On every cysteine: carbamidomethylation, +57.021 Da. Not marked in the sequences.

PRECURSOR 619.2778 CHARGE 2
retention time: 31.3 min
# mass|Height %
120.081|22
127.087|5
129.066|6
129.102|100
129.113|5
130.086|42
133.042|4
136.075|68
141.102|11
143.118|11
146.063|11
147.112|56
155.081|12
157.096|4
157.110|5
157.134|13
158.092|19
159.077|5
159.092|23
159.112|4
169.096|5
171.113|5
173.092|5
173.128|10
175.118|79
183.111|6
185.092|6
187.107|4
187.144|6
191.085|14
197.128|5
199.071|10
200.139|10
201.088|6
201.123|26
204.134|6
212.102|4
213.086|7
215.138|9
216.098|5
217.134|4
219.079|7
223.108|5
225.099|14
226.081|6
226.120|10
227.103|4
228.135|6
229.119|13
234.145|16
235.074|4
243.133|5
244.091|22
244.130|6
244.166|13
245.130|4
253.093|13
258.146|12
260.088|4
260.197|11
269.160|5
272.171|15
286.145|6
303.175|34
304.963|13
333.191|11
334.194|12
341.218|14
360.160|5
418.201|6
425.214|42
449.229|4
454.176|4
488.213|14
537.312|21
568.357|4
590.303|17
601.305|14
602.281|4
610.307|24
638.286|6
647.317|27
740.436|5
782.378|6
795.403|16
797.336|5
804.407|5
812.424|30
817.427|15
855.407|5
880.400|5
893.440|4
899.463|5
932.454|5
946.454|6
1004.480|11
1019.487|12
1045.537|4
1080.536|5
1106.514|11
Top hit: MSSDGLGPCSVK
Conf.: very high
Modified residues: only the fixed ones
Formula: C49H84N14O19S2
Bonds covered: 7 of 11
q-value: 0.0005
Species: Mus musculus
Measured neutral mass: 1236.541 Da
Annotation:
  129.10 y1-H2O
  147.11 y1
  130.09 y1-NH3
  647.32 y6
  590.30 y5
  817.43 y8
  191.09 a2
  1019.49 y10
  1106.51 y11
  219.08 b2
  932.45 y9
  133.04 immonium C(cam)
Another precursor seems to contribute: RANILEDSYR, charge 2, m/z 618.82; its peaks: y1 175.12, y3 425.21, b5 568.36, b7 812.42, b8 899.46, y9 1080.54

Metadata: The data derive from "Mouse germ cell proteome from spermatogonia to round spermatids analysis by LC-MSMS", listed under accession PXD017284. Sample organism: Mus musculus. The sample: material: male germ cells; fraction: fraction 1. Digestion was done with trypsin. For these measurements the instrument was Q Exactive HF and fragmentation was done by HCD.